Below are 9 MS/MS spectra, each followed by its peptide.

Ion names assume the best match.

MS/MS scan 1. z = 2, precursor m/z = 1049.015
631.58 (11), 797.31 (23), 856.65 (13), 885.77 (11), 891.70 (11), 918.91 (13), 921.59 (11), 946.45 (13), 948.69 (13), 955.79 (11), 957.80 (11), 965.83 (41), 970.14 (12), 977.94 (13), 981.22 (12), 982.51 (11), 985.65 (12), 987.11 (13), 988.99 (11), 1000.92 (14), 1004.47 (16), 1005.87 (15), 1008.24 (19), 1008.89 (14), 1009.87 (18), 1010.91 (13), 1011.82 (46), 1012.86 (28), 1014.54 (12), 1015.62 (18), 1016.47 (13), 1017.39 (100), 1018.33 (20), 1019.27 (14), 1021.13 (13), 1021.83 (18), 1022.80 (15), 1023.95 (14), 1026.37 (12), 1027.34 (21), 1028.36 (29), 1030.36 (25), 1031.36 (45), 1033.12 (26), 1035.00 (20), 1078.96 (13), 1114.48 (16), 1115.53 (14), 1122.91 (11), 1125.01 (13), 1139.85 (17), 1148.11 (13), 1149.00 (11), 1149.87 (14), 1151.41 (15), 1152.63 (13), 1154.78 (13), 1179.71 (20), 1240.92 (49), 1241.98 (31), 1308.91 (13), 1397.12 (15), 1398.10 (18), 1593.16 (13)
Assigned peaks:
965.83 y8
1179.71 y10
918.91 y16(2+)
1114.48 b10-H2O
Top candidate: M(+15.99)LEDGNLETIGVLDYDKR
ID confidence: fairly confident
Also possible: none found
Modified residues: oxidation on M1
Calculated monoisotopic mass: 2096.0096 Da
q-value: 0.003

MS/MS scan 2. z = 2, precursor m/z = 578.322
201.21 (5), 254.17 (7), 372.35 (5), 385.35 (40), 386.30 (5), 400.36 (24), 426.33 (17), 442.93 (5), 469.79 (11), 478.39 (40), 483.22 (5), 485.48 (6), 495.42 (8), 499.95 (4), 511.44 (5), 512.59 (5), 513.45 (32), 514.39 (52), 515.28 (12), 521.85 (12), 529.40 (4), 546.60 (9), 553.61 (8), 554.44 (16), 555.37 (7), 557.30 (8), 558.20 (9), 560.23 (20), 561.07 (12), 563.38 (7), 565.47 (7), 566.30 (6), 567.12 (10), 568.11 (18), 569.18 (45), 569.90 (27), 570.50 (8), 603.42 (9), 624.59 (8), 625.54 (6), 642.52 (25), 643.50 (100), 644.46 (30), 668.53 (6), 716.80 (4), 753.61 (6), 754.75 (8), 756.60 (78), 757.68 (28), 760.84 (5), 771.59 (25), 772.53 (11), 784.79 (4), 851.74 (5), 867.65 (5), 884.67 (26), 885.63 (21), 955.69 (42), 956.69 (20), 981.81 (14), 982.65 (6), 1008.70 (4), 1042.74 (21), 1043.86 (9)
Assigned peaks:
385.35 y3
514.39 y4
643.50 y5
756.60 y6
884.67 y7
442.93 y7(2+)
955.69 y8
478.39 y8(2+)
1042.74 y9
521.85 y9(2+)
201.21 b2
400.36 b4
513.45 b5
642.52 b6
771.59 b7
981.81 b9
867.65 y7-NH3
495.42 b5-H2O
624.59 b6-H2O
753.61 b7-H2O
372.35 a4
485.48 a5
569.18 prec-H2O(2+)
386.30 y3 iso1
515.28 y4 iso1
644.46 y5 iso1
757.68 y6 iso1
772.53 b7 iso1
956.69 y8 iso1
982.65 b9 iso1
1043.86 y9 iso1
Top candidate: ISAQLEEPIR
ID confidence: confident
Also possible: none found
Modified residues: none
Calculated monoisotopic mass: 1154.6295 Da
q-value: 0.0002

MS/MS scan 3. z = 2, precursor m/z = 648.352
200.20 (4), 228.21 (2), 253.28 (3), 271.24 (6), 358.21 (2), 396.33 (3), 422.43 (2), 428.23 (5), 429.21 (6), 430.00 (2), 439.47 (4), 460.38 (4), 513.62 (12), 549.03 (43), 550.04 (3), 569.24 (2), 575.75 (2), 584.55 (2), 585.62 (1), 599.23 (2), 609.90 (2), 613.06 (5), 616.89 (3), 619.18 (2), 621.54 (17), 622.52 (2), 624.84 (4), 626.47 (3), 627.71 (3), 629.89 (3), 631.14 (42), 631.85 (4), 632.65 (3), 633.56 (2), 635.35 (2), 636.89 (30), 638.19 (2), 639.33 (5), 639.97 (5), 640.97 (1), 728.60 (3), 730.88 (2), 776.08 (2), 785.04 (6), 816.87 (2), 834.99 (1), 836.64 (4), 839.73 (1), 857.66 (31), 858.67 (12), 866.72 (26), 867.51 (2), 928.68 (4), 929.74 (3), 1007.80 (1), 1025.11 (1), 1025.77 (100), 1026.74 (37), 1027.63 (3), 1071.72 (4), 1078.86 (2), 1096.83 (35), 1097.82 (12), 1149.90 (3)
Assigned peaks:
460.38 y4
857.66 y8
928.68 y9
1025.77 y10
513.62 y10(2+)
1096.83 y11
549.03 y11(2+)
613.06 y12(2+)
271.24 b3
439.47 b5
836.64 b9
1149.90 b12
253.28 b3-H2O
422.43 b5-NH3
858.67 y8 iso1
1026.74 y10 iso1
1097.82 y11 iso1
Top candidate: AKAPAPANDELAK
ID confidence: confident
Also possible: none found
Modified residues: none
Calculated monoisotopic mass: 1294.6881 Da
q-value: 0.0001
From protein: Chlorophyll a-b binding protein, chloroplastic (Lhcb5-1, D8S9D6)

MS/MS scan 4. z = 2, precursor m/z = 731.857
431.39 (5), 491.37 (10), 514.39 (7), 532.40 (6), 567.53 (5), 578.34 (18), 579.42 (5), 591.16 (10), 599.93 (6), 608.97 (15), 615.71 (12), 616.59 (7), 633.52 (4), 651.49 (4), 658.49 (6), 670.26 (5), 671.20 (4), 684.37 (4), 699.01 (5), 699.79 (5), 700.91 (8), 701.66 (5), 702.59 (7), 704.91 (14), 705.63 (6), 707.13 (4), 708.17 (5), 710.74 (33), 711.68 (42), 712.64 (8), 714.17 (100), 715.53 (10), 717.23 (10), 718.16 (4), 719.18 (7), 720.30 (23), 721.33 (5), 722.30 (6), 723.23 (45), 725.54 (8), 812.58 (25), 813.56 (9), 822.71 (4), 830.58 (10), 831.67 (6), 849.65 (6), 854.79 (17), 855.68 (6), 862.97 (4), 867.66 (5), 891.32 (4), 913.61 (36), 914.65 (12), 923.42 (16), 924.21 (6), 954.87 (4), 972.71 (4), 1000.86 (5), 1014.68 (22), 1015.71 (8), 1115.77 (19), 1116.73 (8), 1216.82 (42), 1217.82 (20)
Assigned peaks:
491.37 y4
578.34 y5
725.54 y6
812.58 y7
913.61 y8
1014.68 y9
1115.77 y10
1216.82 y11
608.97 y11(2+)
658.49 y12(2+)
651.49 b6
972.71 b9
431.39 b4-H2O
532.40 b5-H2O
633.52 b6-H2O
867.66 b8-H2O
723.23 prec-H2O(2+)
579.42 y5 iso1
813.56 y7 iso1
914.65 y8 iso1
1015.71 y9 iso1
1116.73 y10 iso1
1217.82 y11 iso1
Top candidate: FVTTTTSFSSQEK
ID confidence: confident
Also possible: none found
Modified residues: none
Calculated monoisotopic mass: 1461.6987 Da
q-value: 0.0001
From protein: Aminopeptidase (SELMODRAFT_446442, D8SRF0)

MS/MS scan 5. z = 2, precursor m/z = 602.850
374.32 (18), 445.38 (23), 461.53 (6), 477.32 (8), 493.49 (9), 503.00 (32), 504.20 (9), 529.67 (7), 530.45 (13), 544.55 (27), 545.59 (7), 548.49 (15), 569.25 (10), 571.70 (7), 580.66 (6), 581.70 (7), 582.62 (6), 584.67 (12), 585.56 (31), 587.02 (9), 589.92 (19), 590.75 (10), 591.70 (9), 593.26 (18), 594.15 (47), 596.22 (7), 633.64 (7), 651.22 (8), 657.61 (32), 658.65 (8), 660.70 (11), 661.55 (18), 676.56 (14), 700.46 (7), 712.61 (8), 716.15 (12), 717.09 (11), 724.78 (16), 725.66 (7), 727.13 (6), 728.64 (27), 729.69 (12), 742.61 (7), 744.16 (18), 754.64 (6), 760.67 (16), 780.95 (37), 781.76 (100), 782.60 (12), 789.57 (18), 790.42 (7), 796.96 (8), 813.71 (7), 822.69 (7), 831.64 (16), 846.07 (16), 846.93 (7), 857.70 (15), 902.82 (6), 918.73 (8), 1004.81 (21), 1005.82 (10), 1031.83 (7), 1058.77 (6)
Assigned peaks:
374.32 y3
445.38 y4
544.55 y5
657.61 y6
728.64 y7
857.70 y8
1004.81 y9
503.00 y9(2+)
477.32 b4
548.49 b5
661.55 b6
760.67 b7
831.64 b8
1058.77 b10
530.45 b5-H2O
742.61 b7-H2O
813.71 b8-H2O
594.15 prec-H2O(2+)
545.59 y5 iso1
658.65 y6 iso1
729.69 y7 iso1
1005.82 y9 iso1
Top candidate: LSFEAIVANLK
ID confidence: confident
Also possible: none found
Modified residues: none
Calculated monoisotopic mass: 1203.6863 Da
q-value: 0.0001

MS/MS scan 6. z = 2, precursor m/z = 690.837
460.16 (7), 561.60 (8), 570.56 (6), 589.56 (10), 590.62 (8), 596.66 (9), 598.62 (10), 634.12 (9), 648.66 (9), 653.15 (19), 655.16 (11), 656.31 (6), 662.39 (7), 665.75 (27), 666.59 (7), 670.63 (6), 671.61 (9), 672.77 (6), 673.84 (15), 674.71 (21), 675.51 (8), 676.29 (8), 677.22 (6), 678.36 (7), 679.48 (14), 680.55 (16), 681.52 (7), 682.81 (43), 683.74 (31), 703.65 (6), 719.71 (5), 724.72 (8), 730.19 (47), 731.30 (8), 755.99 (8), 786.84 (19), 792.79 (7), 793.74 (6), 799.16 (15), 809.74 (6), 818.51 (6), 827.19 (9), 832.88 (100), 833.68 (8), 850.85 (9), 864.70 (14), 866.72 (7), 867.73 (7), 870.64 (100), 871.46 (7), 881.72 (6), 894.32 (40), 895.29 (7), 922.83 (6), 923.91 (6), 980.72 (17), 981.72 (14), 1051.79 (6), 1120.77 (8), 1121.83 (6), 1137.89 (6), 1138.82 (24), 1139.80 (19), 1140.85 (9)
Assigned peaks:
589.56 y5
682.81 prec-NH3(2+)
Top candidate: DQSANYLDVIDK
ID confidence: fairly confident
Also possible: none found
Modified residues: none
Calculated monoisotopic mass: 1379.6569 Da
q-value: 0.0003

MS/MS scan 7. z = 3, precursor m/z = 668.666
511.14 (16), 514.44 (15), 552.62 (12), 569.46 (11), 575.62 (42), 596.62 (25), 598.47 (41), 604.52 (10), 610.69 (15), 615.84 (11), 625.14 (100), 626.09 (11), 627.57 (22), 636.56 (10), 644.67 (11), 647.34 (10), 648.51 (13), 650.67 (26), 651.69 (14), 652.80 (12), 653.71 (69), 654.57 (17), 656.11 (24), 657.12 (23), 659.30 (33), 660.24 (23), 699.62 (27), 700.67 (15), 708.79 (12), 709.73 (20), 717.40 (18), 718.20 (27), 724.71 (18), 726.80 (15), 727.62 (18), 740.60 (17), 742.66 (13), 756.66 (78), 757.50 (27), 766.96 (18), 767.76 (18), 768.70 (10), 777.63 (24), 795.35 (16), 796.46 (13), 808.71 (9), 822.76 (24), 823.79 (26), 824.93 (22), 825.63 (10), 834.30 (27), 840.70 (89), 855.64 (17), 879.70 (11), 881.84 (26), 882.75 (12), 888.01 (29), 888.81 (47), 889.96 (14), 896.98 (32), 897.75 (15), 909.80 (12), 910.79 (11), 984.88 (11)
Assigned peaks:
756.66 y6
727.62 y13(2+)
575.62 b12(2+)
625.14 b13(2+)
653.71 b14(2+)
726.80 b15(2+)
777.63 b16(2+)
757.50 y6 iso1
Top candidate: AGHPGMPLGMAEVGFTLYR
ID confidence: confident
Also possible: none found
Modified residues: none
Calculated monoisotopic mass: 2002.9757 Da
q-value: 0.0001

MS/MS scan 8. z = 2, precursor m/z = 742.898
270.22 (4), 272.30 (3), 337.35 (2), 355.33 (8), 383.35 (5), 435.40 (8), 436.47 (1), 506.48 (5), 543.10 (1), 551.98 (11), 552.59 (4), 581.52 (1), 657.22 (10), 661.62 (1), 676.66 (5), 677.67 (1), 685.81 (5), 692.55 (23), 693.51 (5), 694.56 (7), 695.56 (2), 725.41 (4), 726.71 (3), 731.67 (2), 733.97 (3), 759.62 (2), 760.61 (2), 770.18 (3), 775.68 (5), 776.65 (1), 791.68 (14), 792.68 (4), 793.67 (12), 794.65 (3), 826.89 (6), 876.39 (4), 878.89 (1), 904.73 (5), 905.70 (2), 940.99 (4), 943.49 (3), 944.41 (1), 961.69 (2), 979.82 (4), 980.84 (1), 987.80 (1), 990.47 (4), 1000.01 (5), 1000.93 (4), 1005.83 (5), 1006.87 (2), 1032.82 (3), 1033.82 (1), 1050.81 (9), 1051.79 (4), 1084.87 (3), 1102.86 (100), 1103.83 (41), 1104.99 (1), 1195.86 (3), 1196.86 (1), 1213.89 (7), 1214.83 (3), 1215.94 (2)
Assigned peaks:
272.30 y2
435.40 y3
506.48 y4
692.55 y5
791.68 y6
904.73 y7
1005.83 y8
1102.86 y9
551.98 y9(2+)
657.22 y11(2+)
270.22 b3
383.35 b4
581.52 b6
694.56 b7
793.67 b8
979.82 b9
1050.81 b10
1213.89 b11
987.80 y8-H2O
1084.87 y9-H2O
775.68 b8-H2O
961.69 b9-H2O
1032.82 b10-H2O
1195.86 b11-H2O
355.33 a4
436.47 y3 iso1
693.51 y5 iso1
695.56 b7 iso1
776.65 b8-H2O iso1
792.68 y6 iso1
794.65 b8 iso1
905.70 y7 iso1
980.84 b9 iso1
1006.87 y8 iso1
1033.82 b10-H2O iso1
1051.79 b10 iso1
1103.83 y9 iso1
1196.86 b11-H2O iso1
1214.83 b11 iso1
Top candidate: DGPLPTLVWAYPR
ID confidence: confident
Also possible: none found
Modified residues: none
Calculated monoisotopic mass: 1483.7823 Da
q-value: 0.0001

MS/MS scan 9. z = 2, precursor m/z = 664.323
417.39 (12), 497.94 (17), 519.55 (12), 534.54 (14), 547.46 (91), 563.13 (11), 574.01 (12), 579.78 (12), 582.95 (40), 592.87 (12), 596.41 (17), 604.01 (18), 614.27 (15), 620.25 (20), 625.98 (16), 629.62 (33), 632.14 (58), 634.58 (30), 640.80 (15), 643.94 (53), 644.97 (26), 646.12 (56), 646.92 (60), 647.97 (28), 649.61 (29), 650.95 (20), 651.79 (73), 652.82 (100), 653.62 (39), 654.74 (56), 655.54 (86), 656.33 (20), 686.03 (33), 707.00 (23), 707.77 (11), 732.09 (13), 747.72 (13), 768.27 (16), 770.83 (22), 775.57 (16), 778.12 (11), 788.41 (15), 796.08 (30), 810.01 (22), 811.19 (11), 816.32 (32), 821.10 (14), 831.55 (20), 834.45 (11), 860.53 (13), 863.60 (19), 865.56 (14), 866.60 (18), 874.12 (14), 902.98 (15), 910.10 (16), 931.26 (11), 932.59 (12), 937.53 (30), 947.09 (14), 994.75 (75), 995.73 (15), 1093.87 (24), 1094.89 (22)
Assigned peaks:
937.53 y8
994.75 y9
1093.87 y10
547.46 y10(2+)
582.95 y11(2+)
649.61 b6
865.56 b8
655.54 prec-H2O(2+)
995.73 y9 iso1
Top candidate: YAVGEETDTSKK
ID confidence: fairly confident
Also possible: none found
Modified residues: none
Calculated monoisotopic mass: 1326.6303 Da
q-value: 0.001

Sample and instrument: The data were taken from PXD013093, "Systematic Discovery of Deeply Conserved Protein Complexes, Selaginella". Species: Selaginella moellendorffii. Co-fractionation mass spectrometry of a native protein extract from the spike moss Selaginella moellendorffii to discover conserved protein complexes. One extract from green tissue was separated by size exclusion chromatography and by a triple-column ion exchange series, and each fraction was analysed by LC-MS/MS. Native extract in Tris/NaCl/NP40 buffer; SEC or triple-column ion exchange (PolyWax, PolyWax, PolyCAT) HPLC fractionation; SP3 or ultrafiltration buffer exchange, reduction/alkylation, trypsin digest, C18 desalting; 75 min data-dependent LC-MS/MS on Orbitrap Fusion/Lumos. The protein sample was treated with trypsin for digestion. The mass spectrometer was Orbitrap Fusion Lumos. Low-resolution MS/MS; allow 0.5 m/z on fragment masses.